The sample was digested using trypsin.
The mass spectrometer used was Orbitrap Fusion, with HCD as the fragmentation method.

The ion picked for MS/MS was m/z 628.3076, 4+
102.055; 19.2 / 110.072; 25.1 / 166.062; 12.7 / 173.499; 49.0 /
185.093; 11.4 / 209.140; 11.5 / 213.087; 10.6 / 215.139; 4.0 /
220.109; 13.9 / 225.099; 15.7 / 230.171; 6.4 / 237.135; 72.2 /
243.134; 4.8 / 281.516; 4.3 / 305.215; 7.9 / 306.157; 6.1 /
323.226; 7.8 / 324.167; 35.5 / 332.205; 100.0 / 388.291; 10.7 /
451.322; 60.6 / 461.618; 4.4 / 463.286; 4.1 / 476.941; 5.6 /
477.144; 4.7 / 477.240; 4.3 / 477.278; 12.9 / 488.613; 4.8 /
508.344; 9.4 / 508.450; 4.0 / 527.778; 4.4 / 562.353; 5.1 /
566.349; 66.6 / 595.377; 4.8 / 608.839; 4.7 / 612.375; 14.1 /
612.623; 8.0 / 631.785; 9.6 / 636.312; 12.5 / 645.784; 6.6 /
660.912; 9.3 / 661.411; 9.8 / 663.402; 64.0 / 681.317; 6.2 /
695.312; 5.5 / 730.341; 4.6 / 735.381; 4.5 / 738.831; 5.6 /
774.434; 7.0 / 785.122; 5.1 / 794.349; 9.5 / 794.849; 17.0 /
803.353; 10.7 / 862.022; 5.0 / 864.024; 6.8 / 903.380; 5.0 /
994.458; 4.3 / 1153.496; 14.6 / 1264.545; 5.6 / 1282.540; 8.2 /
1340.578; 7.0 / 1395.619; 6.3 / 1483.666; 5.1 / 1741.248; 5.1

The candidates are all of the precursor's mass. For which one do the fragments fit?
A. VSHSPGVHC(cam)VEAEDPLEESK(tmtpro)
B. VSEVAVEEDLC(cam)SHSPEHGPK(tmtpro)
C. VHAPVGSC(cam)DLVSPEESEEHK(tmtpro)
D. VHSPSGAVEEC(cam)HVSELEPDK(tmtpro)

Candidate D, VHSPSGAVEEC(cam)HVSELEPDK(tmtpro). For the b and y ions, the match counts are 3 for A, 1 for B, 2 for C and 13 for D.

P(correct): 0.99
Marked peaks: 102.055 E immonium; 110.072 H immonium; 185.093 internal SP; 209.140 a2; 213.087 internal PD; 215.139 internal EL-CO; 225.099 internal HS; 237.135 b2; 243.134 internal EL; 305.215 whole tag; 306.157 b3-H2O; 324.167 b3; 332.205 y3 2+; 451.322 y1; 566.349 y2; 636.312 b7; 645.784 b12 2+; 663.402 y3; 695.312 b13 2+; 735.381 b8; 738.831 b14 2+; 774.434 y4-H2O; 794.349 b15-H2O 2+; 794.849 b15-H2O 2+ 13C; 803.353 b15 2+; 1153.496 b11